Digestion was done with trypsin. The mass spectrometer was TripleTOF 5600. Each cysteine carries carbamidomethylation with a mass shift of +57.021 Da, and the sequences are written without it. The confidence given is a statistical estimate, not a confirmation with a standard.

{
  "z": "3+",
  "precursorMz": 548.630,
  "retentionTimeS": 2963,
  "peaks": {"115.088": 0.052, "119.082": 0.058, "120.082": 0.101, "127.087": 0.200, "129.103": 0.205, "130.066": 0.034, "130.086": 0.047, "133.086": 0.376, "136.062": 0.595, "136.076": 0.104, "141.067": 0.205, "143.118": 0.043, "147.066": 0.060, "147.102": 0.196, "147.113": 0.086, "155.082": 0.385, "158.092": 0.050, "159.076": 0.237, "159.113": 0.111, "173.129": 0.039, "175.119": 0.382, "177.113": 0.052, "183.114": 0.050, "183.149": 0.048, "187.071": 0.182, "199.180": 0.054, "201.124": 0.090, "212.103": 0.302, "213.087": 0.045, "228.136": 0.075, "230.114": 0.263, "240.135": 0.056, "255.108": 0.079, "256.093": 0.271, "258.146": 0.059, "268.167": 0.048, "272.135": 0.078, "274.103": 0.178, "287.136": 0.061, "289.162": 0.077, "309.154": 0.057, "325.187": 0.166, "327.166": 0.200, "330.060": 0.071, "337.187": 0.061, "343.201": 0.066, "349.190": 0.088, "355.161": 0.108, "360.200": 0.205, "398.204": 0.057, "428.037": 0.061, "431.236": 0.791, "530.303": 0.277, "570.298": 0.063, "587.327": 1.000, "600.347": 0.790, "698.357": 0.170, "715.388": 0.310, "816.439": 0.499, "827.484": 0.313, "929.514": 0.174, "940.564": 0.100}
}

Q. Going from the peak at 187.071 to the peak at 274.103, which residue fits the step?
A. The match is serine (S): gap 87.032, residue mass 87.032.

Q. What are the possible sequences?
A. ADSVASALITQGVAANR (prob. 99%)

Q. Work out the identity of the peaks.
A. 587.327 y_6; 431.236 y_4; 816.439 y_8; 175.119 y_1; 715.388 y_7; 212.103 int TQ-18; 530.303 y_5; 256.093 b_3-18; 230.114 int TQ; 159.076 a_2; 360.200 y_3; 187.071 b_2; 274.103 b_3; 929.514 y_9; 698.357 y_7-17; 325.187 int ITQ-18; 355.161 b_4-18; 272.135 y_2-17; 289.162 y_2; 228.136 int GVA; 343.201 int ITQ; 570.298 y_6-17; 287.136 int TQG; 258.146 int SVA; 240.135 int SVA-18; 158.092 y_1-17

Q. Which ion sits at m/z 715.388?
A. m/z 715.388, ion y_7, the last 7 residues (QGVAANR), charge 1+.